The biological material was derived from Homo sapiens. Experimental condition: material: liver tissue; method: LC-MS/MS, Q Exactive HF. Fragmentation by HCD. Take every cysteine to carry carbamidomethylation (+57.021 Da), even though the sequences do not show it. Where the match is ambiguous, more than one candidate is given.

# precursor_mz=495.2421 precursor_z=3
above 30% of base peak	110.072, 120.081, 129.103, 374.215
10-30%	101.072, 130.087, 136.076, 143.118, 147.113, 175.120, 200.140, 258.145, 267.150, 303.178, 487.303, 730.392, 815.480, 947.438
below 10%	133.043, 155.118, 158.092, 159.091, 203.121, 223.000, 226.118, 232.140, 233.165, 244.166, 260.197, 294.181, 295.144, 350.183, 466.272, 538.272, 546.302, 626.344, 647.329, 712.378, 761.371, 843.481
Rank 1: FFNKGENCIAAGR (99%)
Elemental formula: C64H98N20O19S | Precursor mass error: +0.5 ppm | Share of listed intensity explained: 45% | Bonds covered: 10 of 12 | Observed mass: 1482.704 Da | Stretches of unproven order: G5-E6
Ions assigned: 120.081 is imm. F, 374.215 is y4, 175.120 is y1, 267.150 is a2, 303.178 is y3, 487.303 is y5, 947.438 is y9, 133.043 is imm. C(cam), 158.092 is y1-NH3, 538.272 is y10++, 232.140 is y2, 295.144 is b2, 647.329 is y6, 761.371 is y7